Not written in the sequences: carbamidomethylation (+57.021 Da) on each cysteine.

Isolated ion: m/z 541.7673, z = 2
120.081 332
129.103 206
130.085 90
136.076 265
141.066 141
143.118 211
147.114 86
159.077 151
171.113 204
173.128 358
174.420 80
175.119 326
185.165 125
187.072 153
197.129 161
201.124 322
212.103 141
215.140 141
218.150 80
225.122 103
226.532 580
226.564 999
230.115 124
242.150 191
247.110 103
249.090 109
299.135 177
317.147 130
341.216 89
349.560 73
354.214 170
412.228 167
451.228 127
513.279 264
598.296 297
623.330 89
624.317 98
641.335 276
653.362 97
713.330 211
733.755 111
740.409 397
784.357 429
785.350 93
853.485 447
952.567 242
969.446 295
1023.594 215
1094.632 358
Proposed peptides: {"LGQADFFER": "firm"}
Mods: none
Calculated mass: 1081.5193 Da
Error: +0.7 ppm
Matched intensity: 23%
Backbone bonds with an ion: 7 of 8
Fragment annotation:
175.119 → y1
451.228 → y3
598.296 → y4
713.330 → y5
784.357 → y6
969.446 → y8
171.113 → b2
143.118 → a2
120.081 → imm(F)
Looks chimeric with: LSGTAVAAVLVQTGHAK (3+, m/z 541.65): y1 147.114, b2 201.124, y2 218.150, y4 412.228, y5 513.279, y6 641.335, y7 740.409, y8 853.485, y10 1023.594, y11 1094.632

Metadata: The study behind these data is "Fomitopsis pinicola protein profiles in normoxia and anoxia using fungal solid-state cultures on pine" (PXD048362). The sample was taken from Fomitopsis pinicola. Cleaved with trypsin. Instrument | Orbitrap Exploris 480.